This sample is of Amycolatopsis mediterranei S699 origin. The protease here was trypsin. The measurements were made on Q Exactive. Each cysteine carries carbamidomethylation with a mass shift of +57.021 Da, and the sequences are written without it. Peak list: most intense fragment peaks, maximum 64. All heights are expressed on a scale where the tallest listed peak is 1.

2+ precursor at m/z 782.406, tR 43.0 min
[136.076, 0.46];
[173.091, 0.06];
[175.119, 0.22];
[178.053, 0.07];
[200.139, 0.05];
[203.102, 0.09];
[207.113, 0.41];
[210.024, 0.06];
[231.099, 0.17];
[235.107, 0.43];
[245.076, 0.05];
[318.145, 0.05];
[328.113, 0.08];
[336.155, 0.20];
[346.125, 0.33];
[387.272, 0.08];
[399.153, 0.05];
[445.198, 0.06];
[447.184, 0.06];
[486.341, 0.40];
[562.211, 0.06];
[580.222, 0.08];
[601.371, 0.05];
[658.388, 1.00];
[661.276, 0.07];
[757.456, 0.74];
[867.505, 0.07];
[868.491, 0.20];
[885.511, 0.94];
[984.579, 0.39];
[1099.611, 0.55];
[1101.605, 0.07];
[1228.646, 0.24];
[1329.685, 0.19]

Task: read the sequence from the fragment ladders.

With m/z 782.406 and charge 2+, the precursor has a neutral mass of 1562.797 Da.

In the y series, reading runs from the C-terminus and begins at water plus a proton (19.018):
y1 175.119: +156.101 = R
y3 387.272: +212.153 = maybe L/I + V; order not shown
y4 486.341: +99.069 = V
y5 601.371: +115.030 = D
y6 658.388: +57.017 = G
y7 757.456: +99.068 = V
y8 885.511: +128.055 = Q
y9 984.579: +99.068 = V
y10 1099.611: +115.032 = D
y11 1228.646: +129.035 = E
y12 1329.685: +101.039 = T
The gap from the last y ion to the whole peptide (MH+) is 234.12, which corresponds to maybe A + Y, or F + S, or H + P; order not shown

b ladder (N-terminus first), start = proton (1.007):
b2 235.107: +234.100 = maybe A + Y, or F + S, or H + P; order not shown
b3 336.155: +101.048 = T
b5 580.222: +244.067 = maybe D + E; order not shown

These steps get as far as [234.100 Da]TEDVQVGDV[212.153 Da]R, leaving the gaps open.

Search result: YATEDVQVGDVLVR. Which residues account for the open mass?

- YA: calculated 234.100, observed 234.100
- LV: calculated 212.152, observed 212.153
The peptide's calculated mass is 1562.794 Da.

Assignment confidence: secure
Assignments: 175.119 is y1 +R | 387.272 is y3 +LV | 486.341 is y4 +V | 601.371 is y5 +D | 658.388 is y6 +G | 757.456 is y7 +V | 885.511 is y8 +Q | 984.579 is y9 +V | 1099.611 is y10 +D | 1228.646 is y11 +E | 1329.685 is y12 +T | 235.107 is b2 +YA | 336.155 is b3 +T | 580.222 is b5 +ED | 867.505 is y8-H2O | 868.491 is y8-NH3 | 318.145 is b3-H2O | 447.184 is b4-H2O | 562.211 is b5-H2O | 661.276 is b6-H2O | 207.113 is a2 | 173.091 is internal AT | 203.102 is internal TE-CO | 231.099 is internal TE | 245.076 is internal ED | 328.113 is internal TED-H2O | 346.125 is internal TED | 136.076 is imm Y